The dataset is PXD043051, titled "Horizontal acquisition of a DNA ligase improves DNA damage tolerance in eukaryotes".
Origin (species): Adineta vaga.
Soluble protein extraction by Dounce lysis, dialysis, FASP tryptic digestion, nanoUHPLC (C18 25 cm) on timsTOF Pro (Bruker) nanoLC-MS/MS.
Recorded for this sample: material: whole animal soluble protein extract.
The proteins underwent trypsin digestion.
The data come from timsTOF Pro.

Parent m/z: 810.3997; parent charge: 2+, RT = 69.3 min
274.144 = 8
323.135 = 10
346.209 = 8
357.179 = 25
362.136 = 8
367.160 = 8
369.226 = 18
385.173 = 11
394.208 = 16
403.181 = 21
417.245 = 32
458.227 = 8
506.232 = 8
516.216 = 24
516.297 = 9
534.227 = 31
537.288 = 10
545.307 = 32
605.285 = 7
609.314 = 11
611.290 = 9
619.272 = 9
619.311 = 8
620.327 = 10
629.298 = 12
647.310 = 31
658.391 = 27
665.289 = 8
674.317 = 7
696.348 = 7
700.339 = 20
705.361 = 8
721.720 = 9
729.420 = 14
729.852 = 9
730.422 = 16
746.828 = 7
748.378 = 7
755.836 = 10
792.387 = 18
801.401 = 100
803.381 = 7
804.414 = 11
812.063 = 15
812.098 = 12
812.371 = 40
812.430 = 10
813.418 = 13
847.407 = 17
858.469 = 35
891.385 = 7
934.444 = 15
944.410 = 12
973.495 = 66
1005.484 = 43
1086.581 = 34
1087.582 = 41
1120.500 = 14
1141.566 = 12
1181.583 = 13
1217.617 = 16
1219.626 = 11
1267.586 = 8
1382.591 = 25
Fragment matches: 801.401 is p-H2O²⁺; 973.495 is y9; 1087.582 is y10 isotope; 858.469 is y8; 1086.581 is y10; 545.307 is y5; 417.245 is y4; 647.310 is b6; 534.227 is b5; 658.391 is y6; 516.216 is b5-H2O; 403.181 is b4; 1217.617 is y11; 729.420 is y7; 629.298 is b6-H2O; 944.410 is b9-H2O; 609.314 is y11²⁺; 385.173 is b4-H2O; 362.136 is internal TQ[Deamidated]M; 346.209 is y3; 619.311 is a6; 506.232 is a5; 274.144 is b3; 891.385 is b8
Hits:
1) TATQ[Deamidated]MIDEALQAAQK, 0.98
Mods: deamidation on Q4
Chemical formula: C67H114N18O26S
Calculated monoisotopic mass: 1618.7872 Da
Explained intensity: 53%
Bonds covered: 10 of 14
Measured neutral mass: 1618.785 Da
Order taken from the database: T1-T3, A13-K15